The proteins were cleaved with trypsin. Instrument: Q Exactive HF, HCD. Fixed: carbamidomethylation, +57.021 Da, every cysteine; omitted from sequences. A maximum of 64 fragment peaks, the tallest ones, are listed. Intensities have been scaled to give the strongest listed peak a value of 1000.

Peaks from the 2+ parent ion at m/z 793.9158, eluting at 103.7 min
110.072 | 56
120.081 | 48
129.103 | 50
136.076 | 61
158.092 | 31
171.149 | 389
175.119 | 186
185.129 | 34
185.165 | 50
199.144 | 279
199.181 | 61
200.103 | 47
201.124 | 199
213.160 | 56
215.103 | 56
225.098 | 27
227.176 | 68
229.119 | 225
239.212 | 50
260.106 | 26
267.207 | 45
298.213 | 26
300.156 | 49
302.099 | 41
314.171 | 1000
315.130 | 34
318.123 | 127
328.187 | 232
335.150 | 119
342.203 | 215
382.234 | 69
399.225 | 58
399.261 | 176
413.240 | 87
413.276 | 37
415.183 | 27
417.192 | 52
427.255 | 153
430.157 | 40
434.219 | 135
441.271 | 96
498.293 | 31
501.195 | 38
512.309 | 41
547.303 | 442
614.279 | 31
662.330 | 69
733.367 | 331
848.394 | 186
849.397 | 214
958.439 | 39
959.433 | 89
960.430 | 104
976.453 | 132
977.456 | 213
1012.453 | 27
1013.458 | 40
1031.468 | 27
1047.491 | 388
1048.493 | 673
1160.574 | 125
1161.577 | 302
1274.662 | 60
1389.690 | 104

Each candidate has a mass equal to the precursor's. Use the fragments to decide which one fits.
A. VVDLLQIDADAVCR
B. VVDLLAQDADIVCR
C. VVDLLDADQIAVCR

Best fit: B
Matches (b and y ions) = 8 for A, 13 for B and 8 for C.

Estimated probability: 99%
Fragment assignments: 175.119 y1 +R; 335.150 y2 +C; 434.219 y3 +V; 547.303 y4 +I; 662.330 y5 +D; 733.367 y6 +A; 848.394 y7 +D; 976.453 y8 +Q; 1047.491 y9 +A; 1160.574 y10 +L; 199.144 b2 +VV; 314.171 b3 +D; 427.255 b4 +L; 158.092 y1-NH3; 318.123 y2-NH3; 417.192 y3-NH3; 958.439 y8-H2O; 959.433 y8-NH3; 171.149 a2; 399.261 a4; 185.129 internal LA; 185.165 internal IV-CO; 199.181 internal LL-CO; 200.103 internal AQ; 201.124 internal DL-CO; 213.160 internal IV; 215.103 internal VD; 227.176 internal LL; 229.119 internal DL; 260.106 internal VC; 298.213 internal LLA; 300.156 internal ADI; 302.099 internal DAD; 315.130 internal AQD; 328.187 internal VDL; 342.203 internal DLL; 399.225 internal ADIV; 413.240 internal DLLA; 415.183 internal DADI; 430.157 internal QDAD; 441.271 internal VDLL; 960.430 y8-NH3 isotope